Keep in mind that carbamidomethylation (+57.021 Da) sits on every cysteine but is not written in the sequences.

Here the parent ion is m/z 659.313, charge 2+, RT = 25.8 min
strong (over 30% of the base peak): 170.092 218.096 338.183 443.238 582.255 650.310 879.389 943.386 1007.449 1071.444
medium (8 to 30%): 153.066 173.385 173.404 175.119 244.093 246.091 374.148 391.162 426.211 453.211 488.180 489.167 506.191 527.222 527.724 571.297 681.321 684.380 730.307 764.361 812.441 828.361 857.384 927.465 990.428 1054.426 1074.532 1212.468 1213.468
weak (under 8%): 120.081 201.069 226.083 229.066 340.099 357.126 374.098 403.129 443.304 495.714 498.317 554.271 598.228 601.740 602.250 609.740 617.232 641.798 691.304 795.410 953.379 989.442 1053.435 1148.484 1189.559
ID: QDFDQLQPGNR (0.99)
Chemical formula: C55H84N18O20
Monoisotopic mass: 1316.6109 Da
Bond coverage: 8 of 10
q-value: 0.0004
Source protein: Cysteine--tRNA ligase (cysS2, A0A0D8FT03)
Location: 157-167
Order not fixed by the main ion series: P8-N10
What each peak is: 120.081 F immonium | 175.119 y1+ | 226.083 b2-H2O+ | 244.093 b2+ | 391.162 b3+ | 426.211 y4-NH3+ | 443.238 y4+ | 488.180 b4-H2O+ | 489.167 b4-NH3+ | 506.191 b4+ | 554.271 y5-NH3+ | 571.297 y5+ | 650.310 precursor-H2O++ | 684.380 y6+ | 730.307 b6-NH3+ | 795.410 y7-NH3+ | 812.441 y7+ | 857.384 b7-H2O+ | 927.465 y8+ | 1074.532 y9+ | 1189.559 y10+
Probable second peptide in the scan: NMQDM[Oxidation]VEDYR (2+), giving 246.091 b2+ | 338.183 y2+ | 374.148 b3+ | 453.211 y3+ | 582.255 y4+ | 681.321 y5+ | 828.361 y6+ | 943.386 y7+ | 1071.444 y8+

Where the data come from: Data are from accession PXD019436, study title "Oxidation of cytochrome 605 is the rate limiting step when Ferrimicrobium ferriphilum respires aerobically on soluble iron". Origin (species): Ferrimicrobium acidiphilum DSM 19497. Proteins were cut into peptides with trypsin. The mass spectrometer used was Orbitrap Fusion, with HCD as the fragmentation method.